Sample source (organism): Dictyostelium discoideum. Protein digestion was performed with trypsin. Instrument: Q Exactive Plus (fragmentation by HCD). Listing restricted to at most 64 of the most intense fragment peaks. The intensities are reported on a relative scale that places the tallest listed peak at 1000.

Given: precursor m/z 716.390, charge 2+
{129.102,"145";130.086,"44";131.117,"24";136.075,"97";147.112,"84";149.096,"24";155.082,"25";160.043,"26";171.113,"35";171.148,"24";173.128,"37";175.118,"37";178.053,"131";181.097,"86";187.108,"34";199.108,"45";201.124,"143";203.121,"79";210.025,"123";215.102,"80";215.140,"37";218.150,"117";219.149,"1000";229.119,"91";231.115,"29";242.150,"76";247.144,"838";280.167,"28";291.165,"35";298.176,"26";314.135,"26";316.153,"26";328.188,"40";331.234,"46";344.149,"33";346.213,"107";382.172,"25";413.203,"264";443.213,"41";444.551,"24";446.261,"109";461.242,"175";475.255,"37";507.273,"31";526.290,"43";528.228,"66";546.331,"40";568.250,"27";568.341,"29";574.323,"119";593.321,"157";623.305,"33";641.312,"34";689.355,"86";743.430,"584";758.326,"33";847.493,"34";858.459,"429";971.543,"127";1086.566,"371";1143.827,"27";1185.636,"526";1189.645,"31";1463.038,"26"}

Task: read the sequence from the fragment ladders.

The precursor ion at m/z 716.390 carries charge 2+, so its neutral mass is 1430.765 Da.

Beginning at water plus a proton (19.018), read the y ions from the C-terminus:
y1 147.112: +128.094 = K
y2 218.150: +71.038 = A
y3 331.234: +113.084 = L/I
y4 446.261: +115.027 = D
y? 743.430: +297.169 = a gap, not read here
y? 858.459: +115.029 = D
y? 971.543: +113.084 = L/I
y? 1086.566: +115.023 = D
y? 1185.636: +99.070 = V
Last y ion to MH+: 246.14 = possibly F + V (order not shown)

b ions in order from the N-terminus, measured from a proton (1.007):
b2 247.144: +246.137 = possibly F + V (order not shown)
b3 346.213: +99.069 = V
b4 461.242: +115.029 = D
b5 574.323: +113.081 = L/I
b6 689.355: +115.032 = D

Result: [246.137]VDLD[297.169]DLAK, incomplete where a mass is shown. Mass does not tell L from I, so L stands for either.

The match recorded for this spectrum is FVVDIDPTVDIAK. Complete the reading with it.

246.137 Da is FV, whose residues add up to 246.137.
297.169 Da is PTV, whose residues add up to 297.169.
The whole peptide comes to 1430.766 Da, against 1430.765 measured.

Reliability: 0.99
Fragment annotation: 147.11 -> y1, 218.15 -> y2, 331.23 -> y3, 446.26 -> y4, 743.43 -> y7, 858.46 -> y8, 971.54 -> y9, 1086.57 -> y10, 1185.64 -> y11, 593.32 -> y11 2+, 247.14 -> b2, 346.21 -> b3, 461.24 -> b4, 574.32 -> b5, 689.36 -> b6, 129.10 -> y1-H2O, 130.09 -> y1-NH3, 201.12 -> y2-NH3, 219.15 -> a2, 546.33 -> a5, 171.11 -> int PT-CO, 181.10 -> int PT-H2O, 187.11 -> int VD-CO, 199.11 -> int PT, 215.10 -> int VD, 229.12 -> int DI, 280.17 -> int PTV-H2O, 298.18 -> int PTV, 314.14 -> int DPT, 316.15 -> int TVD, 328.19 -> int VDI, 413.20 -> int DPTV, 443.21 -> int VDID, 526.29 -> int PTVDI